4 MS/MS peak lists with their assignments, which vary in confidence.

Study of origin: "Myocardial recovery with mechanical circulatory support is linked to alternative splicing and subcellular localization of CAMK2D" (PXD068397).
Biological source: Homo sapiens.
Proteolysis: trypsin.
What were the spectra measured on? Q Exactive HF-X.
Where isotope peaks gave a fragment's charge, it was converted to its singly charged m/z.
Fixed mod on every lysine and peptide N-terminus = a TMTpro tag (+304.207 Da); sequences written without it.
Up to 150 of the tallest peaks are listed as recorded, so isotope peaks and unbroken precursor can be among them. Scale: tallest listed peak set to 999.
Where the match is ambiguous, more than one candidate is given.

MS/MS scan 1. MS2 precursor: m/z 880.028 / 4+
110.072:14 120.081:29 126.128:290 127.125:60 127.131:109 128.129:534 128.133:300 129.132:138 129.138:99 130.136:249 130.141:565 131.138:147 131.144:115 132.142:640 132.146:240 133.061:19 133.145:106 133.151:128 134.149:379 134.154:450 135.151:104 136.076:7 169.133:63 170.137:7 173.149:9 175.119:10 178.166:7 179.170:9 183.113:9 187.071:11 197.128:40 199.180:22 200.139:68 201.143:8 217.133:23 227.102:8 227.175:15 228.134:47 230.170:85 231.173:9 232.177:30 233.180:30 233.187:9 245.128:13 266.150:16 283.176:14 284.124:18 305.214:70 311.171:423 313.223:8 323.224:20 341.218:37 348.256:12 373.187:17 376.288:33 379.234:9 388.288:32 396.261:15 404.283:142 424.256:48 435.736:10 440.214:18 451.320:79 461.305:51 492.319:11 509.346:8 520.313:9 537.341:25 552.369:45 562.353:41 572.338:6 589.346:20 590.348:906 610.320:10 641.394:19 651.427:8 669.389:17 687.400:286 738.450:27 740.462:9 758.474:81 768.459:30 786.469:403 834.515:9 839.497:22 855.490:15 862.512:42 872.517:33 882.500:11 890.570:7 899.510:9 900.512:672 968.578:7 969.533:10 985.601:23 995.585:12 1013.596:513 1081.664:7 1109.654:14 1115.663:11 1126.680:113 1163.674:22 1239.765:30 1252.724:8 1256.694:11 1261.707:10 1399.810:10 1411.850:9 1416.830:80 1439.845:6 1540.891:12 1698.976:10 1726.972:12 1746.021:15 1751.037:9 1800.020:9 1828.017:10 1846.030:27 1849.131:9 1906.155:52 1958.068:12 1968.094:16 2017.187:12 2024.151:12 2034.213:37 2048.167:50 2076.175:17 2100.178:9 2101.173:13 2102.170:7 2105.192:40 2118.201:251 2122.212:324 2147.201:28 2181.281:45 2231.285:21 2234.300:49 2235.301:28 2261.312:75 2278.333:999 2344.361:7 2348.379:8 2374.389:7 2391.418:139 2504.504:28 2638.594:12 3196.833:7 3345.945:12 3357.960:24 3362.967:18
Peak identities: 451.320 is y1; 552.369 is y2; 738.450 is y3; 839.497 is y4; 1163.674 is y7; 1416.830 is y9; 1849.131 is y10; 1906.155 is y11; 2034.213 is y12; 2181.281 is y13; 2278.333 is y14; 2391.418 is y15; 2504.504 is y16; 404.283 is b1; 461.305 is b2; 590.348 is b3; 687.400 is b4; 786.469 is b5; 900.512 is b6; 1013.596 is b7; 1126.680 is b8; 1239.765 is b9; 1399.810 is y9-NH3; 2017.187 is y12-NH3; 2261.312 is y14-NH3; 2374.389 is y15-NH3; 572.338 is b3-H2O; 669.389 is b4-H2O; 768.459 is b5-H2O; 882.500 is b6-H2O; 995.585 is b7-H2O; 1109.654 is b8-NH3; 376.288 is a1; 562.353 is a3; 758.474 is a5; 872.517 is a6; 985.601 is a7; 169.133 is internal-PV-CO; 187.071 is internal-GE; 197.128 is internal-PV; 199.180 is internal-LL-CO; 200.139 is internal-NL-CO; 217.133 is internal-PF-CO; 227.102 is internal-EP; 227.175 is internal-LL; 228.134 is internal-NL; 245.128 is internal-PF; 284.124 is internal-GEP; 311.171 is internal-PVN; 341.218 is internal-NLL; 373.187 is internal-PFQ; 424.256 is internal-PVNL; 440.214 is internal-EPVN; 537.341 is internal-PVNLL; 862.512 is internal-PFQGK; 120.081 is immonium F; 305.214 is intact tag; 126.128 is tag reporter; 127.125 is tag reporter; 127.131 is tag reporter; 128.129 is tag reporter; 128.133 is tag reporter; 129.132 is tag reporter; 129.138 is tag reporter; 130.136 is tag reporter; 130.141 is tag reporter; 131.138 is tag reporter; 131.144 is tag reporter; 132.142 is tag reporter; 132.146 is tag reporter; 133.145 is tag reporter; 133.151 is tag reporter; 134.149 is tag reporter; 134.154 is tag reporter; 135.151 is tag reporter; 170.137 is internal-PV-CO M+1; 201.143 is internal-NL-CO M+1
Candidate: VGEPVNLLIPFQGKPRPQVTWTK
Assignment confidence: 0.99
Lower-ranked matches: none close
Protein: Myosin-binding protein C, cardiac-type (MYBPC3, Q14896)
Stretches of unproven order: P15-R16, P17-V19

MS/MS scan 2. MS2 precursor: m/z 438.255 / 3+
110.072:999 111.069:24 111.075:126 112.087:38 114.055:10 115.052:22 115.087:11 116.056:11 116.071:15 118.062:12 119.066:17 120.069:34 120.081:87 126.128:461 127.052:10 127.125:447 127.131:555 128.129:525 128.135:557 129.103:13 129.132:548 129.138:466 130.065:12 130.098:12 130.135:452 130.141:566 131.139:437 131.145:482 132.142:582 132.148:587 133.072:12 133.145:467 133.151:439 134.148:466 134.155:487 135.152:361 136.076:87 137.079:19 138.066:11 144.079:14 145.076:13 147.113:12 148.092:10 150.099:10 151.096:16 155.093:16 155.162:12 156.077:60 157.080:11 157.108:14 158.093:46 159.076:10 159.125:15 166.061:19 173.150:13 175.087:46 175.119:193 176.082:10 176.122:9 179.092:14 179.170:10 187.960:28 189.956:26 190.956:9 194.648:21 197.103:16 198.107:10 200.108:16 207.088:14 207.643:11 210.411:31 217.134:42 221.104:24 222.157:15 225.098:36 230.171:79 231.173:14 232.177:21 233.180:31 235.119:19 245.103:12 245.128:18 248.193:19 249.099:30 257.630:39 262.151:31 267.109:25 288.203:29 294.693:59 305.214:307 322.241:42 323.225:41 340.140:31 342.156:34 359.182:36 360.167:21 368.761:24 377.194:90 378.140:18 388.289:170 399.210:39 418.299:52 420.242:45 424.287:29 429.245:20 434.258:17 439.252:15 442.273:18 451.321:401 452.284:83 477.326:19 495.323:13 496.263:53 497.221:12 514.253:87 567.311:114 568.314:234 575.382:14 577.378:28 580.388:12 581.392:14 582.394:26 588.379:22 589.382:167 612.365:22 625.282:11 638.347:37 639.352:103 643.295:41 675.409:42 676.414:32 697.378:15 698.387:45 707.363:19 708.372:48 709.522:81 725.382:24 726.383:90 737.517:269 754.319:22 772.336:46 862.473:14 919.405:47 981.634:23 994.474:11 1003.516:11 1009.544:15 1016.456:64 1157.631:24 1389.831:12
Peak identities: none
Candidate: none found

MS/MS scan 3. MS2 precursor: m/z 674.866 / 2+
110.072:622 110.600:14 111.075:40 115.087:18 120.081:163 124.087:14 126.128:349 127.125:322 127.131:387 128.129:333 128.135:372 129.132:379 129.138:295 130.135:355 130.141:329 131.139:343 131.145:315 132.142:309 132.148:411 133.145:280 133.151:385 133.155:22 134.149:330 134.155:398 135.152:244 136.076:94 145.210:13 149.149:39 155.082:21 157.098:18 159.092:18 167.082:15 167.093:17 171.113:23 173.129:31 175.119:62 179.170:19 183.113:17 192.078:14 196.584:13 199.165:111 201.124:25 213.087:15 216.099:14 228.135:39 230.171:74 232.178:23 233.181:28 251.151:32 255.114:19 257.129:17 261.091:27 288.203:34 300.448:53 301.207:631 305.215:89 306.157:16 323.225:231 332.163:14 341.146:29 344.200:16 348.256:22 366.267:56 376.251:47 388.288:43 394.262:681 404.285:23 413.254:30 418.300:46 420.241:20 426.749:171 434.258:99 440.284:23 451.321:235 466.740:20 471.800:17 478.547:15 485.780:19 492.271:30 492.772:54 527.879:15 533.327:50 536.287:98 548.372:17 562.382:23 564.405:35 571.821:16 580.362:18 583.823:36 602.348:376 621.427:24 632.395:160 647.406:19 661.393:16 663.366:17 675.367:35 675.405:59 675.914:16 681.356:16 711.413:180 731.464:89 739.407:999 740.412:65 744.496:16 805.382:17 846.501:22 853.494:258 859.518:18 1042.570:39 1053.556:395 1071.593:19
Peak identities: none
Candidate: no confident match

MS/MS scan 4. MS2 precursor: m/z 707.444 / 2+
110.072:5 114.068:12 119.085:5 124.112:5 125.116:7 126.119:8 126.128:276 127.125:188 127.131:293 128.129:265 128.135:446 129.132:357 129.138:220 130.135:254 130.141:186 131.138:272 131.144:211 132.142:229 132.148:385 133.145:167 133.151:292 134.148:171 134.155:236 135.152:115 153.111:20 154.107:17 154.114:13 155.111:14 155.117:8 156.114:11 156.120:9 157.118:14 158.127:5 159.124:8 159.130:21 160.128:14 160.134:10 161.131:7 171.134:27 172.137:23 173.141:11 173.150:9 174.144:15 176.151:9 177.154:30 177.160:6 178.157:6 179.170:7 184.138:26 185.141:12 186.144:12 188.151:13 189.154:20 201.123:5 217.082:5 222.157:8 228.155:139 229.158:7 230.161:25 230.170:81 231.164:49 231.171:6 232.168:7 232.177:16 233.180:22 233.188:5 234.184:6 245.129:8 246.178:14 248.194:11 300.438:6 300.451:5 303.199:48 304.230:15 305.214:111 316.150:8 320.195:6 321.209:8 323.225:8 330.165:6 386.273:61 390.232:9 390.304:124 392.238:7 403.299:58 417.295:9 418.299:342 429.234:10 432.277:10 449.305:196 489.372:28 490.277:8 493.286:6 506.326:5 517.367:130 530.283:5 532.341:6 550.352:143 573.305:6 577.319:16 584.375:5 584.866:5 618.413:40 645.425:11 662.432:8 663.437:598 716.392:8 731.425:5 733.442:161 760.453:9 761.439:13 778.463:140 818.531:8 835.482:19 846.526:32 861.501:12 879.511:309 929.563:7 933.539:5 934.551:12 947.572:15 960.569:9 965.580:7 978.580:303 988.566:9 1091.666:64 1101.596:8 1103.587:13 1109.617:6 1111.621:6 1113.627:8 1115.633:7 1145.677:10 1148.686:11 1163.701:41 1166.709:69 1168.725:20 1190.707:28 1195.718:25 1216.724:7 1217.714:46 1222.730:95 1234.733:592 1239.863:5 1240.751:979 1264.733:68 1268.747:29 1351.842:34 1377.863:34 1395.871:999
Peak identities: none
Candidate: none found